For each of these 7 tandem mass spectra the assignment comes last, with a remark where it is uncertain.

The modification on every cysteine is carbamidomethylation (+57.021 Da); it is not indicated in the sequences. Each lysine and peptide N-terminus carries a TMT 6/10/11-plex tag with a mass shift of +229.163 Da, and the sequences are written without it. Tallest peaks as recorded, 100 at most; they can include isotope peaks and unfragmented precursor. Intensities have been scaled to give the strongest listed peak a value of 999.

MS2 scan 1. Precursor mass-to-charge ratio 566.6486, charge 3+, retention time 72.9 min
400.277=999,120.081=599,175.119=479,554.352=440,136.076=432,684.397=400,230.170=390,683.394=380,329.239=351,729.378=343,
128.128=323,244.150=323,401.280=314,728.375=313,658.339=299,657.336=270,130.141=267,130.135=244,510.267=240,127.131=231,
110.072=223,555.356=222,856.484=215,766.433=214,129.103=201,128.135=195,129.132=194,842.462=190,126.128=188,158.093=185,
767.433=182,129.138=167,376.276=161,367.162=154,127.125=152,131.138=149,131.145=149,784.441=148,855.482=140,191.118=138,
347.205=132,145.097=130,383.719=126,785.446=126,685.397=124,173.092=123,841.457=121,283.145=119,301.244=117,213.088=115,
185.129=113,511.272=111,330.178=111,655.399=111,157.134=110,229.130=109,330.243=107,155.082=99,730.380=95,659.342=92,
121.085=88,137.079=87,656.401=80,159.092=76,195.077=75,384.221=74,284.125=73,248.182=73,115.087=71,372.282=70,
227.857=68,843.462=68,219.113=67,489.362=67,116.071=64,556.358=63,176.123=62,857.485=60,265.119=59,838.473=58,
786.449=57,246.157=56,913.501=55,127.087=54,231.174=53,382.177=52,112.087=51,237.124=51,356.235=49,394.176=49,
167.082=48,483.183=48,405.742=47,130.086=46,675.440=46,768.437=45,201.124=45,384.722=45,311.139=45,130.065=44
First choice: VAPGETALAFYTAR with an M+2 precursor
Est. probability: 99%
Formula: C75[13C]4H123N18[15N]O22
Theoretical neutral mass: 1694.9195 Da
Intensity explained: 85%
Organism: Drosophila melanogaster
Measured neutral mass: 1696.924 Da (M+2 peak)
Peak identities: R-NH3 immonium at 112.087, F immonium at 120.081, F immonium+i at 121.085, reporter at 126.128, int. PG-CO at 127.087, reporter at 127.125, reporter at 127.131, reporter at 128.128, reporter at 128.135, reporter at 129.132, reporter at 129.138, reporter at 130.135, reporter at 130.141, reporter at 131.138, reporter at 131.145, Y immonium at 136.076, Y immonium+i at 137.079, int. TA-CO at 145.097, int. PG at 155.082, int. AL-CO at 157.134, y1-NH3 at 158.093, int. TA at 173.092, y1 at 175.119, y1+i at 176.123, int. AL at 185.129, int. AF-CO at 191.118, int. AF at 219.113, y2-NH3 at 229.130, cleaved tag at 230.170, cleaved tag+i at 231.174, int. YT-CO at 237.124, y2 at 246.157, int. YT at 265.119, int. FY-CO at 283.145, int. PGE at 284.125, a1 at 301.244, int. FY at 311.139, b1 at 329.239, y3-NH3 at 330.178, b1+i at 330.243, y3 at 347.205, a2 at 372.282, int. AFY at 382.177, b2 at 400.277, b2+i at 401.280, y4 at 510.267, y4+i at 511.272, b4 at 554.352, b4+i at 555.356, b4+2i at 556.358, a5 at 655.399, a5+i at 656.401, y5 at 657.336, y5+i at 658.339, y5+2i at 659.342, b5 at 683.394, b5+i at 684.397, b5+2i at 685.397, y6 at 728.375, y6+i at 729.378, y6+2i at 730.380, b6-H2O at 766.433, b6-H2O+i at 767.433, b6-H2O+2i at 768.437, b6 at 784.441, b6+i at 785.446, b6+2i at 786.449, y7 at 841.457, y7+i at 842.462, y7+2i at 843.462, b7 at 855.482, b7+i at 856.484, b7+2i at 857.485

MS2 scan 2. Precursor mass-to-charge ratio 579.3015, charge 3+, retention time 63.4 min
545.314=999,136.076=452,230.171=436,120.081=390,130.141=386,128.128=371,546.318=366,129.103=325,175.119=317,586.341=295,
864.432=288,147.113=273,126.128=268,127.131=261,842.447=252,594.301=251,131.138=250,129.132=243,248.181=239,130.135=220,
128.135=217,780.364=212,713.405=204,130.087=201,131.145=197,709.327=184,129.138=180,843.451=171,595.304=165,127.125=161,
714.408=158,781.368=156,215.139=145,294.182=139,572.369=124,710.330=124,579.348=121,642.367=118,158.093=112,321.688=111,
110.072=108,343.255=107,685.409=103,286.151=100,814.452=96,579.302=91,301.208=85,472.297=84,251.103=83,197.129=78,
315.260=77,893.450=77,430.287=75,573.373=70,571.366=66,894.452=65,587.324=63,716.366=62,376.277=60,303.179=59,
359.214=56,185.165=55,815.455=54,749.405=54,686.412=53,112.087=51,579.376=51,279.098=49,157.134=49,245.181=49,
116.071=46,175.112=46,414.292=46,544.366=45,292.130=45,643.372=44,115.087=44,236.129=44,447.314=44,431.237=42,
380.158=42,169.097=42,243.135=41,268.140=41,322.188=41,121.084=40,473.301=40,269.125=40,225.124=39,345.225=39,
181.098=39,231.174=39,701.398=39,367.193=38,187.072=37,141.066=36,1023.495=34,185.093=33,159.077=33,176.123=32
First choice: ISDPAELADYQQR with an M+1 precursor
Est. probability: 99%
Formula: C72[13C]4H120N19[15N]O26
Theoretical neutral mass: 1733.8787 Da
Intensity explained: 67%
Organism: Drosophila melanogaster
Measured neutral mass: 1734.883 Da (M+1 peak)
Peak identities: R-NH3 immonium at 112.087, reporter at 126.128, reporter at 127.125, reporter at 127.131, reporter at 128.128, reporter at 128.135, reporter at 129.132, reporter at 129.138, reporter at 130.135, reporter at 130.141, reporter at 131.138, reporter at 131.145, Y immonium at 136.076, y1-NH3 at 158.093, int. AD-CO at 159.077, int. PA at 169.097, y1 at 175.119, y1+i at 176.123, int. AD at 187.072, int. EL-CO at 215.139, int. EL-H2O at 225.124, cleaved tag at 230.171, cleaved tag+i at 231.174, int. EL at 243.135, int. DY-CO at 251.103, int. DY at 279.098, y2-NH3 at 286.151, int. YQ at 292.130, y2 at 303.179, a1 at 315.260, b1 at 343.255, b2 at 430.287, y3 at 431.237, b3 at 545.314, b3+i at 546.318, y4 at 594.301, y4+i at 595.304, b4 at 642.367, b4+i at 643.372, a5 at 685.409, a5+i at 686.412, y5 at 709.327, y5+i at 710.330, b5 at 713.405, b5+i at 714.408, y6 at 780.364, y6+i at 781.368, a6 at 814.452, a6+i at 815.455, b6 at 842.447, b6+i at 843.451, y7 at 893.450, y7+i at 894.452

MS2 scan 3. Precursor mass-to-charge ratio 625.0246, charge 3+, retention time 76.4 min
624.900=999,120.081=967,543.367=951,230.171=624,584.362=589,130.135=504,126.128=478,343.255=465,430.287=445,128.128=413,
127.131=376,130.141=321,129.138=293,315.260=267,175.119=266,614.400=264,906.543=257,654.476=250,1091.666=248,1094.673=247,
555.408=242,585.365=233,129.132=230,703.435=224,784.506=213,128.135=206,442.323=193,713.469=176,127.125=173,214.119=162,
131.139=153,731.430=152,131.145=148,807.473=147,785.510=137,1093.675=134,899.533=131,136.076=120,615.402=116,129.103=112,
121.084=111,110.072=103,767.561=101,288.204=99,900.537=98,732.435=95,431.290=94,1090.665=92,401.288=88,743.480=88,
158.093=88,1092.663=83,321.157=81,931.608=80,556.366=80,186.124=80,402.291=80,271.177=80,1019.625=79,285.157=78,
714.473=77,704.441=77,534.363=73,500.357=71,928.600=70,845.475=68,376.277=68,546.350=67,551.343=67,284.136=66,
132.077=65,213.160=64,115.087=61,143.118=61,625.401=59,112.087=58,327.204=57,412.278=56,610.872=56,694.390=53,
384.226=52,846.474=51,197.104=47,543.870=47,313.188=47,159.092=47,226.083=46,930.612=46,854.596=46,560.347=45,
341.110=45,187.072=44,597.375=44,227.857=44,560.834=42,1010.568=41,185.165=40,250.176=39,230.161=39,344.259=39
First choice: LSPGFNQDAVNVILR with an M+1 precursor
Est. probability: 99%
Formula: C81[13C]4H139N22[15N]O24
Theoretical neutral mass: 1871.0468 Da
Intensity explained: 62%
Organism: Drosophila melanogaster
Measured neutral mass: 1872.052 Da (M+1 peak)
Peak identities: R-NH3 immonium at 112.087, F immonium at 120.081, F immonium+i at 121.084, reporter at 126.128, reporter at 127.125, reporter at 127.131, reporter at 128.128, reporter at 128.135, reporter at 129.132, reporter at 129.138, reporter at 130.135, reporter at 130.141, reporter at 131.139, reporter at 131.145, y1-NH3 at 158.093, y1 at 175.119, cleaved tag at 230.171, y2-NH3 at 271.177, int. AVN at 285.157, y2 at 288.204, int. VNV at 313.188, a1 at 315.260, int. NVI at 327.204, b1 at 343.255, b1+i at 344.259, int. AVNV at 384.226, y3 at 401.288, b2-H2O at 412.278, b2 at 430.287, b2+i at 431.290, y4 at 500.357, a4 at 556.366, b4 at 584.362, b4+i at 585.365, y5-NH3 at 597.375, y5 at 614.400, y5+i at 615.402, a5 at 703.435, a5+i at 704.441, y6 at 713.469, y6+i at 714.473, b5 at 731.430, b5+i at 732.435, y7 at 784.506, y7+i at 785.510, b6 at 845.475, b6+i at 846.474, y8 at 899.533, y8+i at 900.537, y9-NH3 at 1010.568

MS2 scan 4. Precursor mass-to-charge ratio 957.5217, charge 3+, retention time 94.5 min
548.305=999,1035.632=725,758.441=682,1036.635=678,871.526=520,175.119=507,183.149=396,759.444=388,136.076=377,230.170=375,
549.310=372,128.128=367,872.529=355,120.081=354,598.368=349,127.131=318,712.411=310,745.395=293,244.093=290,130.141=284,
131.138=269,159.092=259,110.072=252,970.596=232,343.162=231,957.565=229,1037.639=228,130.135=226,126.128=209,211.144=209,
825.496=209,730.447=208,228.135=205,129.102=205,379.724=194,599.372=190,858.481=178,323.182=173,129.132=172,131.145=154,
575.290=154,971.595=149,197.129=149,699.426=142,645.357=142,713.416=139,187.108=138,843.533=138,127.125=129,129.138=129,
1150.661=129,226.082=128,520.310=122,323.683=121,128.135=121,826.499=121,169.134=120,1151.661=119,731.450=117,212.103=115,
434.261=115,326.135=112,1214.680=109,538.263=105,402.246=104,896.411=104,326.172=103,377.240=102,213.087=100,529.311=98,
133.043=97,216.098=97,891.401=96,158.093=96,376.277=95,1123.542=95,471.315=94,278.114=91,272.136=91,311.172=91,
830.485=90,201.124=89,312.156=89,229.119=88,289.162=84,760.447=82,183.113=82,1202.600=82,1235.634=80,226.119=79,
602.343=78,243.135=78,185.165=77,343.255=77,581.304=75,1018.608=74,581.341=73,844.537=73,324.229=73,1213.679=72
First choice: FGNPLLVQDVENYDPILNPVLNR with an M+2 precursor
Est. probability: 99%
Formula: C128[13C]4H207N32[15N]O38
Theoretical neutral mass: 2867.5384 Da
Intensity explained: 78%
Organism: Drosophila melanogaster
Measured neutral mass: 2869.543 Da (M+2 peak)
Peak identities: F immonium at 120.081, reporter at 126.128, reporter at 127.125, reporter at 127.131, reporter at 128.128, reporter at 128.135, reporter at 129.132, reporter at 129.138, reporter at 130.135, reporter at 130.141, reporter at 131.138, reporter at 131.145, Y immonium at 136.076, y1-NH3 at 158.093, int. PV-CO at 169.134, y1 at 175.119, int. PL-CO at 183.149, int. PV at 197.129, int. VE-CO at 201.124, int. PL at 211.144, int. NP at 212.103, int. DP at 213.087, int. QD-CO at 216.098, int. VQ at 228.135, int. VE at 229.119, cleaved tag at 230.170, int. QD at 244.093, y2-NH3 at 272.136, int. NY at 278.114, y2 at 289.162, int. NPV at 311.172, int. PLL at 324.229, int. DPI at 326.172, int. VQD at 343.162, b1 at 377.240, y3 at 402.246, b2 at 434.261, a3 at 520.310, b3 at 548.305, b3+i at 549.310, y5-NH3 at 581.341, y5 at 598.368, y5+i at 599.372, b4 at 645.357, y6 at 712.411, y6+i at 713.416, a5 at 730.447, a5+i at 731.450, b5 at 758.441, b5+i at 759.444, b5+2i at 760.447, y7 at 825.496, y7+i at 826.499, a6 at 843.533, a6+i at 844.537, b6 at 871.526, b6+i at 872.529, b7 at 970.596, b7+i at 971.595, y9-NH3 at 1018.608, y9 at 1035.632, y9+i at 1036.635, y9+2i at 1037.639, y10 at 1150.661, y10+i at 1151.661, b9 at 1213.679, b9+i at 1214.680

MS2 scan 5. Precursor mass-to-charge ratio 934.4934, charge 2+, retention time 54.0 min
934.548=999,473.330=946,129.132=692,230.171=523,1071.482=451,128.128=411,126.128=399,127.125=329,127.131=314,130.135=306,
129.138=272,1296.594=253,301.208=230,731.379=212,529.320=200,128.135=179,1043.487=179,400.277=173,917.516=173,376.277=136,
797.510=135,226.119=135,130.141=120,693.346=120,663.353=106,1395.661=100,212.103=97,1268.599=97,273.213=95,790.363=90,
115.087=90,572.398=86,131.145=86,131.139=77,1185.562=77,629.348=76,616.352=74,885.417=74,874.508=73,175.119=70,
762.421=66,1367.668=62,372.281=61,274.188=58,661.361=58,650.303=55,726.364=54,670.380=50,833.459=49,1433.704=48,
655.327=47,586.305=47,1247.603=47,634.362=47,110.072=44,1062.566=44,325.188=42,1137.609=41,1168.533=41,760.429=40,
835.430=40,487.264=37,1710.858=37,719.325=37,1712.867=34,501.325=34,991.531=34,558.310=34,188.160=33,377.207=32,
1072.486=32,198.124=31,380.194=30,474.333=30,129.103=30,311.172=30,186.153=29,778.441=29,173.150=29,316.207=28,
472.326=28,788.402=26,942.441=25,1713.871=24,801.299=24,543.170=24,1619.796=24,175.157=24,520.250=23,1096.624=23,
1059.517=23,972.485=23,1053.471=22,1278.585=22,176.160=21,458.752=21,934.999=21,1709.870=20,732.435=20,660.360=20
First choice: AVESN(-17.03)GDGEPQVPK
Est. probability: 75%
Measured neutral mass: 1866.972 Da
Peak identities: reporter at 126.128, reporter at 127.125, reporter at 127.131, reporter at 128.128, reporter at 128.135, reporter at 129.132, reporter at 129.138, reporter at 130.135, reporter at 130.141, reporter at 131.139, reporter at 131.145, int. PQ-CO at 198.124, int. PQ at 226.119, cleaved tag at 230.171, a1 at 273.213, b1 at 301.208, int. PQV at 325.188, a2 at 372.281, y1 at 376.277, b2 at 400.277, y2 at 473.330, y2+i at 474.333, a3 at 501.325, b3 at 529.320, y3 at 572.398, b4 at 616.352, y5 at 797.510, b7 at 885.417, b8 at 942.441, a9 at 1043.487, b9-H2O at 1053.471, b9 at 1071.482, b9+i at 1072.486, y9-H2O at 1137.609, b10 at 1168.533, a11 at 1268.599, b11-H2O at 1278.585, b11 at 1296.594, a12 at 1367.668, b12 at 1395.661

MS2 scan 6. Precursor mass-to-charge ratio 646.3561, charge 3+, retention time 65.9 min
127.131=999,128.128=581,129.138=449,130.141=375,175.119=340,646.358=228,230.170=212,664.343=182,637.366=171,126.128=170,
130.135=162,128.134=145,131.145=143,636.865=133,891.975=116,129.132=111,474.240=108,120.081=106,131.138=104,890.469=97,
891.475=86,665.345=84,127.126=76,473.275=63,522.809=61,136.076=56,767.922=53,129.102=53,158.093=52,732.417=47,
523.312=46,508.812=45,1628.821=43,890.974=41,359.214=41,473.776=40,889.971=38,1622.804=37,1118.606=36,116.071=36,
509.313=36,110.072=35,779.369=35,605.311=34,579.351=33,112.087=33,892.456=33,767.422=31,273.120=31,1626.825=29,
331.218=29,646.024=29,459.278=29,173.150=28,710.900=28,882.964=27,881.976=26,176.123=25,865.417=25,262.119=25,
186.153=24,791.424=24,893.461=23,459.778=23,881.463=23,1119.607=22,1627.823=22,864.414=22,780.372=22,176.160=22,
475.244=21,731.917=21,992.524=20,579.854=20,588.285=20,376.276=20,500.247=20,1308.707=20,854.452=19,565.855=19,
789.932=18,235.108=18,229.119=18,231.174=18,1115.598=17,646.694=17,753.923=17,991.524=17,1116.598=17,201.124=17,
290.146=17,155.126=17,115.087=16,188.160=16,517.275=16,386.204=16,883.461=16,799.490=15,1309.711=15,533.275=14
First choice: EDNKVIDFNLDR with an M+1 precursor
Est. probability: 99%
Formula: C79[13C]8H140N20[15N]2O27
Theoretical neutral mass: 1935.0467 Da
Intensity explained: 80%
Organism: Drosophila melanogaster
Measured neutral mass: 1936.046 Da (M+1 peak)
Peak identities: R-NH3 immonium at 112.087, F immonium at 120.081, reporter at 126.128, reporter at 127.126, reporter at 127.131, reporter at 128.128, reporter at 128.134, reporter at 129.132, reporter at 129.138, reporter at 130.135, reporter at 130.141, reporter at 131.138, reporter at 131.145, y1-NH3 at 158.093, y1 at 175.119, y1+i at 176.123, int. ID-CO at 201.124, int. ID at 229.119, cleaved tag at 230.170, cleaved tag+i at 231.174, int. FN at 262.119, y2-NH3 at 273.120, y2 at 290.146, a1 at 331.218, b1 at 359.214, y3-NH3 at 386.204, b4(2+) at 473.275, b4(2+)+i at 473.776, b2 at 474.240, b2+i at 475.244, y4-NH3 at 500.247, y4 at 517.275, b5(2+) at 522.809, b5(2+)+i at 523.312, b6(2+) at 579.351, b6(2+)+i at 579.854, b3 at 588.285, b7(2+) at 636.865, b7(2+)+i at 637.366, precursor(3+) at 646.024, precursor(3+)+i at 646.358, precursor(3+)+2i at 646.694, y5 at 664.343, y5+i at 665.345, y10(2+) at 731.917, y10(2+)+i at 732.417, b9(2+) at 767.422, b9(2+)+i at 767.922, y6 at 779.369, y6+i at 780.372, y7 at 892.456, y7+i at 893.461, y8 at 991.524, y8+i at 992.524

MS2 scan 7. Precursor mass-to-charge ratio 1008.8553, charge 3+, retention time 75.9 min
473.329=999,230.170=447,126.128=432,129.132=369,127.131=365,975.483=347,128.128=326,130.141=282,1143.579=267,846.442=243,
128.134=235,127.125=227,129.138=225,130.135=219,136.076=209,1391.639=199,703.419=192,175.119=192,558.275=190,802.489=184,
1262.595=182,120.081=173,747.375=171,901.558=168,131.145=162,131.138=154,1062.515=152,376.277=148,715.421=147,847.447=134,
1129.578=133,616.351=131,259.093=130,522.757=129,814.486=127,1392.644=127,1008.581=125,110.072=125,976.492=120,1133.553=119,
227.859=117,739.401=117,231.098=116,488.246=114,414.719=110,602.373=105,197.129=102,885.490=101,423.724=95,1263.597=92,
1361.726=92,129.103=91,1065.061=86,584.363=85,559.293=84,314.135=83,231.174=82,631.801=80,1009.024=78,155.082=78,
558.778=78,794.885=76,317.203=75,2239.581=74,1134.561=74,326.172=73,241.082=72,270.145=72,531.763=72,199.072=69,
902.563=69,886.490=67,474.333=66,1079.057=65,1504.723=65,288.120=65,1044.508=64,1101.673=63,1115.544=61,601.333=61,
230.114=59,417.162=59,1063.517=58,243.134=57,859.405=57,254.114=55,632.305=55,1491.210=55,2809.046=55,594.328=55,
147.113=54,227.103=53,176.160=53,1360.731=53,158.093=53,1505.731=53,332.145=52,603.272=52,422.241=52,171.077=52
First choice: EAESTVESAEELTETSTVVVTEPK with an M+1 precursor
Est. probability: 99%
Formula: C123[13C]8H217N27[15N]2O51
Theoretical neutral mass: 3022.5487 Da
Intensity explained: 61%
Measured neutral mass: 3023.544 Da (M+1 peak)
Peak identities: reporter at 126.128, reporter at 127.125, reporter at 127.131, reporter at 128.128, reporter at 128.134, reporter at 129.132, reporter at 129.138, reporter at 130.135, reporter at 130.141, reporter at 131.138, reporter at 131.145, cleaved tag at 230.170, cleaved tag+i at 231.174, int. AES at 288.120, int. TET-H2O at 314.135, int. TET at 332.145, y1 at 376.277, int. ESAE at 417.162, y2 at 473.329, y2+i at 474.333, b3 at 559.293, y3-H2O at 584.363, y3 at 602.373, y4 at 703.419, b5 at 747.375, y5 at 802.489, b6 at 846.442, b6+i at 847.447, y6 at 901.558, y6+i at 902.563, b7 at 975.483, b7+i at 976.492, b8-H2O at 1044.508, b8 at 1062.515, b8+i at 1063.517, y8 at 1101.673, b9-H2O at 1115.544, b9 at 1133.553, b9+i at 1134.561, b10 at 1262.595, b10+i at 1263.597, b11 at 1391.639, b11+i at 1392.644, b12 at 1504.723, b12+i at 1505.731

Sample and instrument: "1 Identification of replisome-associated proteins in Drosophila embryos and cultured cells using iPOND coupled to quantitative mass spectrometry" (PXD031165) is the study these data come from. Sample origin: Drosophila melanogaster. iPOND (isolation of proteins on nascent DNA) coupled to TMT quantitative proteomics was used to identify replication fork-associated proteins in post-MZT Drosophila embryos and cultured S2 cells. EdU pulse-labelled samples were compared with thymidine chase controls across biological replicates multiplexed in one TMT experiment per system. Recorded for this sample: extract: iPOND streptavidin pull-down of EdU-labelled nascent chromatin; multiplexed conditions: EdU pulse and thymidine chase replicates. Enzyme: trypsin. Fragmented by HCD.